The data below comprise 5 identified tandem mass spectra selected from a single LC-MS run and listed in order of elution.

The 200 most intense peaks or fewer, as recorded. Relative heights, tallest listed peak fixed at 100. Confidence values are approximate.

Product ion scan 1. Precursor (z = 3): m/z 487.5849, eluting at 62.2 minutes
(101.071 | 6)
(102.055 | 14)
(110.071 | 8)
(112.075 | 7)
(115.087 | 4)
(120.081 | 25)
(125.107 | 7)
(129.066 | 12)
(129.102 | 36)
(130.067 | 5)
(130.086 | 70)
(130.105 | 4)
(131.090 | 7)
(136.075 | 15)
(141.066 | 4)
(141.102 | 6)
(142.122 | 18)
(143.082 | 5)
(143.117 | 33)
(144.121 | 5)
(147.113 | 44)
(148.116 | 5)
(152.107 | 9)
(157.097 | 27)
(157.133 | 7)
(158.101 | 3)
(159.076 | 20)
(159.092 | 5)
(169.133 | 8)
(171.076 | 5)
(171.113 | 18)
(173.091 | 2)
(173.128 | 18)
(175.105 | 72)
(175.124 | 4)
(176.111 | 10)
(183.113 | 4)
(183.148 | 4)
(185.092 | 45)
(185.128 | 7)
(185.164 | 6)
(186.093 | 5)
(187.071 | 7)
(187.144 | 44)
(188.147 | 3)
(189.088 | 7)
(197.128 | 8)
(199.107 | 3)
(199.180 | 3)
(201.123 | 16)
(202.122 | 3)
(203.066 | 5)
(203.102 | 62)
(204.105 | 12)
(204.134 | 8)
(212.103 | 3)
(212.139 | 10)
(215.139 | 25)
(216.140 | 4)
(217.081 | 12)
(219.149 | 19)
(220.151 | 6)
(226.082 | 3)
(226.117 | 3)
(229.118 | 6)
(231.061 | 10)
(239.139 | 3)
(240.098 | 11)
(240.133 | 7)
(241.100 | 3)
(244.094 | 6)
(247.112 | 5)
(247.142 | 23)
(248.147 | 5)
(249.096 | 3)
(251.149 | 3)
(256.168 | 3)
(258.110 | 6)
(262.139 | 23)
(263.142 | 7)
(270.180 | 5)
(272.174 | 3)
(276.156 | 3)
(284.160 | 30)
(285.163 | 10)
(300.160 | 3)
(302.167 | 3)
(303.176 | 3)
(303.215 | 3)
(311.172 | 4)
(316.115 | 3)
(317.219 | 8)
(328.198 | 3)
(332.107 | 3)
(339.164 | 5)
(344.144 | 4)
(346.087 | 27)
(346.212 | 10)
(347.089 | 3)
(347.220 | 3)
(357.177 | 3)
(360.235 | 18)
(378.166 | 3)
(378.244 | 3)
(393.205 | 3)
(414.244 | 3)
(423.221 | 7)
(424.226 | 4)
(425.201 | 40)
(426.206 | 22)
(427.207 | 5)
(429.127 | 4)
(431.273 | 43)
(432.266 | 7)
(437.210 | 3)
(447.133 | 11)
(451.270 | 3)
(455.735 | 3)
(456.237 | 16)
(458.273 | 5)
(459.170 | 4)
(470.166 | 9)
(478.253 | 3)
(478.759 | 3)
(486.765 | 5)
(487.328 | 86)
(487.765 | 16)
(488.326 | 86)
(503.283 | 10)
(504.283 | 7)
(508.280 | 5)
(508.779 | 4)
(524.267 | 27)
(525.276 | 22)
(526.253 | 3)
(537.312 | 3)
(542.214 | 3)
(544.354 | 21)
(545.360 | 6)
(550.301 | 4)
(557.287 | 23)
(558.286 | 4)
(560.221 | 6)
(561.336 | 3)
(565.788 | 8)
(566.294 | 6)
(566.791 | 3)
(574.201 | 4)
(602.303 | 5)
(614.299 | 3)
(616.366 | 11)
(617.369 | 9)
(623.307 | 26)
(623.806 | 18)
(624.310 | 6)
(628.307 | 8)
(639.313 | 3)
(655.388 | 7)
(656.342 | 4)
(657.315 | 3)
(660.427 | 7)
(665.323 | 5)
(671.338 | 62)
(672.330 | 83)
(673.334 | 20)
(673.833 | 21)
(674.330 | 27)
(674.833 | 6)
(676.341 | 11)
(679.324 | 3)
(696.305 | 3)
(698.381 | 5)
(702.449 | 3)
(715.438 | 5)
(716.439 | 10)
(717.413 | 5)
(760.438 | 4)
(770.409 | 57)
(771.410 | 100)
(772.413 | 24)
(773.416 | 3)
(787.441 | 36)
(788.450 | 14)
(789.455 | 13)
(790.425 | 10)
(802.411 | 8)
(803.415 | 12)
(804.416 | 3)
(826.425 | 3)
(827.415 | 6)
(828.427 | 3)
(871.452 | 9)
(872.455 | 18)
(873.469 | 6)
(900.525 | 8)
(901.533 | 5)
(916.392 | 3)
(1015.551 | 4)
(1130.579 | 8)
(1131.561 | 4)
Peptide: LTDDDLDQIAGKR isolated at M+1
Estimated confidence: high, 99%
Mods: none
Matched intensity: 27%
Assigned peaks: [(101.071, "imm(Q)"), (187.144, "a2+"), (188.147, "a2+ iso1"), (197.128, "b2-H2O+"), (215.139, "b2+"), (216.140, "b2+ iso1"), (302.167, "a3+"), (303.215, "y2+"), (328.198, "y6-NH3++"), (332.107, "internal TDD"), (344.144, "internal DDL"), (346.087, "internal DDD"), (347.089, "internal DDD iso1"), (357.177, "internal LDQ"), (360.235, "y3+"), (414.244, "y4-NH3+"), (431.273, "y4+"), (447.133, "internal TDDD"), (459.170, "internal DDDL"), (508.280, "y9++"), (508.779, "y9++ iso1"), (542.214, "b5-H2O+"), (544.354, "y5+"), (545.360, "y5+ iso1"), (560.221, "b5+"), (565.788, "y10++"), (566.294, "y10++ iso1"), (566.791, "y10++ iso2"), (614.299, "y11-H2O++"), (623.307, "y11++"), (623.806, "y11++ iso1"), (624.310, "y11++ iso2"), (655.388, "y6-NH3+"), (665.323, "y12-NH3++"), (673.833, "y12++"), (674.330, "y12++ iso1"), (674.833, "y12++ iso2"), (770.409, "y7-NH3+"), (771.410, "y7-NH3+ iso1"), (772.413, "y7-NH3+ iso2"), (773.416, "y7-NH3+ iso3"), (787.441, "y7+"), (788.450, "y7+ iso1"), (789.455, "y7+ iso2"), (900.525, "y8+"), (901.533, "y8+ iso1"), (916.392, "b8+"), (1015.551, "y9+"), (1130.579, "y10+")]

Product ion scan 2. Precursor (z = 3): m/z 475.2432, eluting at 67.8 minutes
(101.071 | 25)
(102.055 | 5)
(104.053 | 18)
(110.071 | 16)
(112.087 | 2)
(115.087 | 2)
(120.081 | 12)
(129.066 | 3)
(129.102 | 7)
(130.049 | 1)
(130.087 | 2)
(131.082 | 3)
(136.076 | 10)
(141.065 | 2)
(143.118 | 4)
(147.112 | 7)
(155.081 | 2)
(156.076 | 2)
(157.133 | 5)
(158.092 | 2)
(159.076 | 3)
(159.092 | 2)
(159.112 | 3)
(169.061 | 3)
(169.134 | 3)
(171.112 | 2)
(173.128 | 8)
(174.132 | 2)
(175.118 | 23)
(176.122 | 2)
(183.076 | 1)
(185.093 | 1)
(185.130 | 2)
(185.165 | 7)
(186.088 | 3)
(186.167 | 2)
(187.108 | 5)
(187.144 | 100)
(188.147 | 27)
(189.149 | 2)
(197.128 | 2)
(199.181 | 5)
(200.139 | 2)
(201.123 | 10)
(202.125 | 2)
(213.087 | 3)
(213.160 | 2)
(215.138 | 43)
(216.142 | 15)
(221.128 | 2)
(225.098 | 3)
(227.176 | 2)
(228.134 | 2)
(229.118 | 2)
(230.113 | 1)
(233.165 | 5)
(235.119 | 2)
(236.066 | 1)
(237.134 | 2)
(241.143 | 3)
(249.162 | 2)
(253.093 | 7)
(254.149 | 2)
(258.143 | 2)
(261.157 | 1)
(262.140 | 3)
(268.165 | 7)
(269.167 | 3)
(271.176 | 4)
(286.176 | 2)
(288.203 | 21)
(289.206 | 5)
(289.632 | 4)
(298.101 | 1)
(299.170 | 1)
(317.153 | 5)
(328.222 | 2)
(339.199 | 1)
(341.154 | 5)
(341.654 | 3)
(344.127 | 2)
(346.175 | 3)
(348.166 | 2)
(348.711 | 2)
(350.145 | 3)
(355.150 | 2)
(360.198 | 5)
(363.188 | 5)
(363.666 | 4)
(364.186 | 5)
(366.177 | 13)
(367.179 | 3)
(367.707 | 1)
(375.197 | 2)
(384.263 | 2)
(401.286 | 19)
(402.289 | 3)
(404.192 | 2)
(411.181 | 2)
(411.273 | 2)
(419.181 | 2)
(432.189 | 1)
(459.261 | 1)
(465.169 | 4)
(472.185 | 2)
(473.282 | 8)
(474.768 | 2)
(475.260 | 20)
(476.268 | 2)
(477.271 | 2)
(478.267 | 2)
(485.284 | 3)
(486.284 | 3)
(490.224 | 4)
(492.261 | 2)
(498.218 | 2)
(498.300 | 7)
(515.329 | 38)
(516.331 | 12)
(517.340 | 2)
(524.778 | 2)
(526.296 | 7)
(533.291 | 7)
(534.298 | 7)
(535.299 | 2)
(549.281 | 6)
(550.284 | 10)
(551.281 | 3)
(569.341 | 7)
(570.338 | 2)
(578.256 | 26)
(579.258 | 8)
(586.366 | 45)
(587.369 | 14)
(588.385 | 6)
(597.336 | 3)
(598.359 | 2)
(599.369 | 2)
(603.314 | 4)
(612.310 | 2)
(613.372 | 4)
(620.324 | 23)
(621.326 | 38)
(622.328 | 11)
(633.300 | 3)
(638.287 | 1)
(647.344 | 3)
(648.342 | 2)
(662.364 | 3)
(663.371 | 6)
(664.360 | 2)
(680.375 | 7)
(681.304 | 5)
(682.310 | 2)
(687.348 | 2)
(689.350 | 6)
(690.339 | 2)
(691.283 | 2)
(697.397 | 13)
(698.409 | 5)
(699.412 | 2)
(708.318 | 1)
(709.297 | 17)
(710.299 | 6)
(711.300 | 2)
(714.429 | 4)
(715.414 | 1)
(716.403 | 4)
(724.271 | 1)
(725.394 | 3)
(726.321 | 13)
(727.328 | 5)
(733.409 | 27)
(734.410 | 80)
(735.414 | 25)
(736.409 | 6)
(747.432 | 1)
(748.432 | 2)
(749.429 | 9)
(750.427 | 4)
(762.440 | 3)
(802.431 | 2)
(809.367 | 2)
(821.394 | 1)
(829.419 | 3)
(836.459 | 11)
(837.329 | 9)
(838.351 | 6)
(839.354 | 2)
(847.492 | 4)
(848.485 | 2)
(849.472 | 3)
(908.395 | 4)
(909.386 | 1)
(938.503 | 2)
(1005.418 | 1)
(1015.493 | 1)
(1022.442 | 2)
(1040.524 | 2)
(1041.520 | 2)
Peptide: LDHPDMQANLLR isolated at M+1
Estimated confidence: high, 99%
Mods: none
Matched intensity: 32%
Assigned peaks: [(101.071, "imm(Q)"), (104.053, "imm(M)"), (110.071, "imm(H)"), (112.087, "imm(R-NH3)"), (158.092, "y1-NH3+"), (175.118, "y1+"), (176.122, "y1+ iso1"), (201.123, "a2+"), (202.125, "a2+ iso1"), (229.118, "b2+"), (271.176, "y2-NH3+"), (288.203, "y2+"), (289.206, "y2+ iso1"), (289.632, "b5++"), (299.170, "internal ANL"), (344.127, "internal PDM"), (348.166, "b3-H2O+"), (350.145, "internal DHP"), (355.150, "b6++"), (366.177, "b3+"), (367.179, "b3+ iso1"), (384.263, "y3-NH3+"), (401.286, "y3+"), (402.289, "y3+ iso1"), (419.181, "b7++"), (465.169, "internal DHPD"), (472.185, "internal PDMQ"), (498.300, "y4-NH3+"), (515.329, "y4+"), (516.331, "y4+ iso1"), (517.340, "y4+ iso2"), (569.341, "y5-NH3+"), (578.256, "b5+"), (579.258, "b5+ iso1"), (586.366, "y5+"), (587.369, "y5+ iso1"), (681.304, "a6+"), (682.310, "a6+ iso1"), (691.283, "b6-H2O+"), (697.397, "y6-NH3+"), (709.297, "b6+"), (710.299, "b6+ iso1"), (711.300, "b6+ iso2"), (714.429, "y6+"), (908.395, "b8+"), (1022.442, "b9+"), (1040.524, "y9-NH3+"), (1041.520, "y9-NH3+ iso1")]

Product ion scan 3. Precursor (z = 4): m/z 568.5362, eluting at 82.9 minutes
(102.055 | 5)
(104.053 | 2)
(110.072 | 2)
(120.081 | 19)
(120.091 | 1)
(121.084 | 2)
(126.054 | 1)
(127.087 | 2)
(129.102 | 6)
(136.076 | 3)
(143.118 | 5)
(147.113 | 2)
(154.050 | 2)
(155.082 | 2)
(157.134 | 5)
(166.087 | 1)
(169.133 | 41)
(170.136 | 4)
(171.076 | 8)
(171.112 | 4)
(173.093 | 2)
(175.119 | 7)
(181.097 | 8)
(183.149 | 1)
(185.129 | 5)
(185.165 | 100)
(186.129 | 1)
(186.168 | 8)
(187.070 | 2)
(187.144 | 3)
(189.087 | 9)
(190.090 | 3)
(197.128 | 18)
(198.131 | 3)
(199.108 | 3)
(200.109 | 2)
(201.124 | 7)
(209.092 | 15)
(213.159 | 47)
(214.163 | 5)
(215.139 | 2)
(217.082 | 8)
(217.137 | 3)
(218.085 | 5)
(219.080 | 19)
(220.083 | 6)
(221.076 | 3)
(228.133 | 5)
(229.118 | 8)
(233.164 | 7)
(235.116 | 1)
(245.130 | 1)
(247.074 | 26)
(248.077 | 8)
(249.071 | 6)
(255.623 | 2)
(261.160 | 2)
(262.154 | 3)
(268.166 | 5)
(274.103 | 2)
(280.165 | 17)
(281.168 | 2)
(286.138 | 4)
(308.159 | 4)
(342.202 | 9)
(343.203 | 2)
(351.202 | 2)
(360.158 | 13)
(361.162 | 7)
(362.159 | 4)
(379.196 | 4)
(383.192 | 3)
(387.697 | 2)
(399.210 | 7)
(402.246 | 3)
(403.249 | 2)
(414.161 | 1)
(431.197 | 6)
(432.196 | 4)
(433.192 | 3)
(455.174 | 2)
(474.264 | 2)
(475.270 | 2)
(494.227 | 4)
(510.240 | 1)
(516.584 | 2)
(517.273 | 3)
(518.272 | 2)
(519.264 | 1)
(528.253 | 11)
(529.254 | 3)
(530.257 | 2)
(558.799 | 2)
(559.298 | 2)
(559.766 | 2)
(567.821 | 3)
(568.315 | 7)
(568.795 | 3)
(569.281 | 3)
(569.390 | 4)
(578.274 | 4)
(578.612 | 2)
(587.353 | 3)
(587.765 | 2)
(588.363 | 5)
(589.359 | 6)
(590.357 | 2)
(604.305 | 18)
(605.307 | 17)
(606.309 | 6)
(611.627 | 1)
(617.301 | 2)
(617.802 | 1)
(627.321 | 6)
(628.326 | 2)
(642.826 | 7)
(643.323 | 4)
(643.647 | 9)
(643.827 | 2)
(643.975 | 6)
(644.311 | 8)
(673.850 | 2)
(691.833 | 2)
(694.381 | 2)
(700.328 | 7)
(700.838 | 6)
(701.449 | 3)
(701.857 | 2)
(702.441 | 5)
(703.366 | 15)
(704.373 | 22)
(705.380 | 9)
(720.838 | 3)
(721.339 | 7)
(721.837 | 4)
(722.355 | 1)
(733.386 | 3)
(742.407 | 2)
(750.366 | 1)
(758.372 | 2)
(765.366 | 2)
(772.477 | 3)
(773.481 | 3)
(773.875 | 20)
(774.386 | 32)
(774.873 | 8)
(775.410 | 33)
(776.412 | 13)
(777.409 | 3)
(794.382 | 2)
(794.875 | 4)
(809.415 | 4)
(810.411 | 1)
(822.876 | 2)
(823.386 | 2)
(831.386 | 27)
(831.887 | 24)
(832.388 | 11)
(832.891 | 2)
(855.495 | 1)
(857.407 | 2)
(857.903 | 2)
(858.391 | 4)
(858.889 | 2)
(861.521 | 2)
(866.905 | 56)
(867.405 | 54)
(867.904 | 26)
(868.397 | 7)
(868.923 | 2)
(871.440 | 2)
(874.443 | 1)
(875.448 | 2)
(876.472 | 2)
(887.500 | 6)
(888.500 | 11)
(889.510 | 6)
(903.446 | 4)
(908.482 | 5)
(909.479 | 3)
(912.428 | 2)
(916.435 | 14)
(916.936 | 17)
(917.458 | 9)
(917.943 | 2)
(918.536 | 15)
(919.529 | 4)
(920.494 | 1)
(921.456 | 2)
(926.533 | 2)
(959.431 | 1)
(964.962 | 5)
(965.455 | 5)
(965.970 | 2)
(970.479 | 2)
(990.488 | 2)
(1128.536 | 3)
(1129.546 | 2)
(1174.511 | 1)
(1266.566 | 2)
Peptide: LVEPVADFDRPQEFVEHSR isolated at M+1
Estimated confidence: high, 99%
Mods: none
Matched intensity: 51%
Assigned peaks: [(102.055, "imm(E)"), (110.072, "imm(H)"), (120.081, "imm(F)"), (121.084, "imm(F) iso1"), (143.118, "internal VA-CO"), (169.133, "internal PV-CO"), (170.136, "internal PV-CO iso1"), (171.112, "internal VA"), (175.119, "y1+"), (185.165, "a2+"), (186.168, "a2+ iso1"), (187.070, "internal AD"), (197.128, "internal PV"), (198.131, "internal PV iso1"), (200.109, "y3++"), (201.124, "internal VE-CO"), (213.159, "b2+"), (214.163, "b2+ iso1"), (229.118, "internal VE"), (255.623, "y4-H2O++"), (262.154, "y2+"), (268.166, "internal PVA"), (286.138, "internal VAD"), (342.202, "b3+"), (343.203, "b3+ iso1"), (383.192, "internal PVAD"), (387.697, "y6++"), (399.210, "y3+"), (510.240, "y4-H2O+"), (528.253, "y4+"), (529.254, "y4+ iso1"), (530.257, "internal PVADF"), (578.274, "y14+++"), (578.612, "y14+++ iso1"), (627.321, "y5+"), (628.326, "y5+ iso1"), (642.826, "y10++"), (643.323, "y10++ iso1"), (643.647, "y16+++"), (643.827, "y10++ iso2"), (691.833, "y11-NH3++"), (765.366, "y12-NH3++"), (773.875, "y12++"), (774.386, "y6+"), (822.876, "y13-NH3++"), (831.386, "y13++"), (831.887, "y13++ iso1"), (832.388, "y13++ iso2"), (832.891, "y13++ iso3"), (857.903, "y14-H2O++"), (858.391, "y14-NH3++"), (858.889, "y14-NH3++ iso1"), (866.905, "y14++"), (867.405, "y14++ iso1"), (867.904, "y14++ iso2"), (916.435, "y15++"), (916.936, "y15++ iso1"), (964.962, "y16++"), (1128.536, "y9+"), (1129.546, "y9+ iso1")]

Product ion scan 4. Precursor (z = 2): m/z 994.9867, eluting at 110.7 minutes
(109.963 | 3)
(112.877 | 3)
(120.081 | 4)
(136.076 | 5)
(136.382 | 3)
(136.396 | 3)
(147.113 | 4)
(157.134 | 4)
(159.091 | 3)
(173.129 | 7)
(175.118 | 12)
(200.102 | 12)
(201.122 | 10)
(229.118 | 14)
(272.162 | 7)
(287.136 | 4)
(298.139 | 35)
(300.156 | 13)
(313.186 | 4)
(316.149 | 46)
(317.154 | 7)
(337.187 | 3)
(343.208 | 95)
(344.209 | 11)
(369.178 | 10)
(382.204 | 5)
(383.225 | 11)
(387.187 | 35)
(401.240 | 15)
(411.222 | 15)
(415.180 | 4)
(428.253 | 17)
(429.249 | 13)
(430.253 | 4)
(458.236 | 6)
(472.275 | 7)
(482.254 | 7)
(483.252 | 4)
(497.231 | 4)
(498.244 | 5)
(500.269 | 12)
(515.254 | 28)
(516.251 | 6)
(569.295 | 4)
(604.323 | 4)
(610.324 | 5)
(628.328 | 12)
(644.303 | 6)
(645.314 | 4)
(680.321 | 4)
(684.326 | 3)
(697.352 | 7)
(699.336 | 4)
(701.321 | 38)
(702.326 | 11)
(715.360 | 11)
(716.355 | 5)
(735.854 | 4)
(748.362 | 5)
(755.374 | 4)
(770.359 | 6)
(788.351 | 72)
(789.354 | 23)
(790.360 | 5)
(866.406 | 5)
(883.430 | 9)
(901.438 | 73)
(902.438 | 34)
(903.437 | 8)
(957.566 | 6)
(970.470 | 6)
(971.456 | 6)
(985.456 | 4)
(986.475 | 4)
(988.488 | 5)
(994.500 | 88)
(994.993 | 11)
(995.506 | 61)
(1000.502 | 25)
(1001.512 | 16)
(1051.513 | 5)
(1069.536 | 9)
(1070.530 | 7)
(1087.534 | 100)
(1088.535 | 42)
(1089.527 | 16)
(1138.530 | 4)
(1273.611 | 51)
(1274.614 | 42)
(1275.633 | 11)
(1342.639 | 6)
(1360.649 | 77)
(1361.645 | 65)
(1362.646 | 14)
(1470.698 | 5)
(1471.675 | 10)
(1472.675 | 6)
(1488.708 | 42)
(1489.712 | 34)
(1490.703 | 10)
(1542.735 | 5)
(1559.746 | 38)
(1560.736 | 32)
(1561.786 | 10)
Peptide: IDSIAQSWSVLSGEGDPAR isolated at M+1
Estimated confidence: high, 99%
Mods: none
Matched intensity: 75%
Assigned peaks: [(159.091, "imm(W)"), (175.118, "y1+"), (200.102, "internal AQ"), (201.122, "a2+"), (229.118, "b2+"), (272.162, "internal SIA"), (287.136, "internal AQS"), (298.139, "b3-H2O+"), (313.186, "internal IAQ"), (316.149, "b3+"), (317.154, "b3+ iso1"), (343.208, "y3+"), (344.209, "y3+ iso1"), (387.187, "internal DSIA"), (411.222, "b4-H2O+"), (458.236, "y4+"), (472.275, "a5+"), (482.254, "b5-H2O+"), (483.252, "b5-H2O+ iso1"), (500.269, "b5+"), (515.254, "y5+"), (610.324, "b6-H2O+"), (628.328, "b6+"), (644.303, "y6+"), (697.352, "b7-H2O+"), (701.321, "y7+"), (702.326, "y7+ iso1"), (715.360, "b7+"), (735.854, "y14-H2O++"), (788.351, "y8+"), (789.354, "y8+ iso1"), (790.360, "y8+ iso2"), (883.430, "b8-H2O+"), (901.438, "b8+"), (902.438, "b8+ iso1"), (903.437, "b8+ iso2"), (970.470, "b9-H2O+"), (971.456, "b9-NH3+"), (1000.502, "y10+"), (1001.512, "y10+ iso1"), (1069.536, "b10-H2O+"), (1087.534, "b10+"), (1088.535, "b10+ iso1"), (1273.611, "y12+"), (1274.614, "y12+ iso1"), (1342.639, "y13-H2O+"), (1360.649, "y13+"), (1361.645, "y13+ iso1"), (1362.646, "y13+ iso2"), (1470.698, "y14-H2O+"), (1471.675, "y14-NH3+"), (1472.675, "y14-NH3+ iso1"), (1488.708, "y14+"), (1489.712, "y14+ iso1"), (1490.703, "y14+ iso2"), (1559.746, "y15+"), (1560.736, "y15+ iso1")]

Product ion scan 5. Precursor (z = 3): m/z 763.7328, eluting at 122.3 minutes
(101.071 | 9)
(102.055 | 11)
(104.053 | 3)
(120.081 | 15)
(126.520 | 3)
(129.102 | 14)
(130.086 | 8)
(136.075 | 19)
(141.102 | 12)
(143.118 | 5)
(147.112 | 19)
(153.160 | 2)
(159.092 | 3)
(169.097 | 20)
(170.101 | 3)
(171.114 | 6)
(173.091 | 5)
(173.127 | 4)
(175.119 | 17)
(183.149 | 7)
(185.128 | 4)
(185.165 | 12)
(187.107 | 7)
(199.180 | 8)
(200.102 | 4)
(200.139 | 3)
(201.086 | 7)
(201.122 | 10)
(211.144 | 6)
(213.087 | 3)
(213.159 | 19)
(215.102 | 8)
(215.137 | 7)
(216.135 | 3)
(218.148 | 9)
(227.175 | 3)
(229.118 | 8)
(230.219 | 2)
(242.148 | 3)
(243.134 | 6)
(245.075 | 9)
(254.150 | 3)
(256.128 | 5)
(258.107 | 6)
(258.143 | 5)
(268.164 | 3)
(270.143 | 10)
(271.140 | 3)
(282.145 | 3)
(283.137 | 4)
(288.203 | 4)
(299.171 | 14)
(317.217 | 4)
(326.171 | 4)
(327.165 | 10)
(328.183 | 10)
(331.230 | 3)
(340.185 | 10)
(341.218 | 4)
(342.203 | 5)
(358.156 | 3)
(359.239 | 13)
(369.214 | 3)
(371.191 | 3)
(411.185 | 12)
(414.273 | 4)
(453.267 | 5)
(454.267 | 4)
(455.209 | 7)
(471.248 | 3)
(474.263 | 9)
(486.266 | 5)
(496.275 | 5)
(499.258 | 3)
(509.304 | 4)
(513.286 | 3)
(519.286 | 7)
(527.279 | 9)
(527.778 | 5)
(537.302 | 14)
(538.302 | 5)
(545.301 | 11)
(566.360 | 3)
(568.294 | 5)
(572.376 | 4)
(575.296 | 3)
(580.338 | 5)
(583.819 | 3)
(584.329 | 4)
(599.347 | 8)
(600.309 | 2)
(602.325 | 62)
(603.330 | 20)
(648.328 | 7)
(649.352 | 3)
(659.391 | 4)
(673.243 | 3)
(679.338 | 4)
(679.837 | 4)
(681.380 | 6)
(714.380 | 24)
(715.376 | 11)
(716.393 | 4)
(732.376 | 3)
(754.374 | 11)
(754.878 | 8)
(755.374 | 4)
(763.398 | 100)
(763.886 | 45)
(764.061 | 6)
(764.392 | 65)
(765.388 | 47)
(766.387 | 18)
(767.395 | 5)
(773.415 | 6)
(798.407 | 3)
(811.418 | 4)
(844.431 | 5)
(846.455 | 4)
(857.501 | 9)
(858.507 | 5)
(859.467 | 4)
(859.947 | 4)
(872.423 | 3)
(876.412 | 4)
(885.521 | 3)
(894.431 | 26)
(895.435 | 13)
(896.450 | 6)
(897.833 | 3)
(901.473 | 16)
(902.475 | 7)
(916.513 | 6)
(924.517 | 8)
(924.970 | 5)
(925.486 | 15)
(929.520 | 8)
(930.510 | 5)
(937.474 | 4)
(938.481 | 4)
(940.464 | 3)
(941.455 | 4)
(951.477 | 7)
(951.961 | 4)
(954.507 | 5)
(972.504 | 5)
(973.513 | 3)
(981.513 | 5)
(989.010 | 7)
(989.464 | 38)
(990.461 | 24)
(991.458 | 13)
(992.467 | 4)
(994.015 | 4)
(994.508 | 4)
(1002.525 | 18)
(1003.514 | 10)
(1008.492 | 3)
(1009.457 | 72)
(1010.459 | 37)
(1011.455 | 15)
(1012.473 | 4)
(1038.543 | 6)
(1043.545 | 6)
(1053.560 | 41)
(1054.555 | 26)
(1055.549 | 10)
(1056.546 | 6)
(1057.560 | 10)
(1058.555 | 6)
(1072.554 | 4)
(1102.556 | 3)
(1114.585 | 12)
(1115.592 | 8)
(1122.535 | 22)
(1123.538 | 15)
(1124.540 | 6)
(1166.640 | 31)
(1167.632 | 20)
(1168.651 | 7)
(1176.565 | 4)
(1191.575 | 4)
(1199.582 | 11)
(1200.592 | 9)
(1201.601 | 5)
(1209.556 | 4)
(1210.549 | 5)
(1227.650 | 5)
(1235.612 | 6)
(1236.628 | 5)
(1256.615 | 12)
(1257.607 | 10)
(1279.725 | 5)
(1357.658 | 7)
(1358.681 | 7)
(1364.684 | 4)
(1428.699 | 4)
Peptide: SKGNVIDPLELIDEYGADALR isolated at M+1
Estimated confidence: high, 99%
Mods: none
Matched intensity: 38%
Assigned peaks: [(102.055, "imm(E)"), (136.075, "imm(Y)"), (175.119, "y1+"), (216.135, "b2+"), (256.128, "b3-NH3+"), (258.107, "internal ADA"), (271.140, "internal GNV"), (288.203, "y2+"), (326.171, "internal IDP"), (340.185, "internal PLE"), (342.203, "internal LID"), (359.239, "y3+"), (371.191, "internal ADAL"), (453.267, "internal PLEL"), (474.263, "y4+"), (486.266, "b5+"), (527.279, "b10++"), (527.778, "b10++ iso1"), (545.301, "y5+"), (583.819, "b11++"), (599.347, "b6+"), (602.325, "y6+"), (603.330, "y6+ iso1"), (681.380, "internal PLELID"), (714.380, "b7+"), (763.398, "precursor+++"), (811.418, "b8+"), (876.412, "y8-H2O+"), (894.431, "y8+"), (895.435, "y8+ iso1"), (924.517, "b9+"), (951.477, "y17++"), (1009.457, "y9+"), (1010.459, "y9+ iso1"), (1011.455, "y9+ iso2"), (1053.560, "b10+"), (1054.555, "b10+ iso1"), (1122.535, "y10+"), (1123.538, "y10+ iso1"), (1124.540, "y10+ iso2"), (1166.640, "b11+"), (1235.612, "y11+"), (1279.725, "b12+"), (1364.684, "y12+")]

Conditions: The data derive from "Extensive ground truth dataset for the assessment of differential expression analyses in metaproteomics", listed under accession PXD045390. The digest was prepared with trypsin. These are HCD spectra acquired on Orbitrap Exploris 480.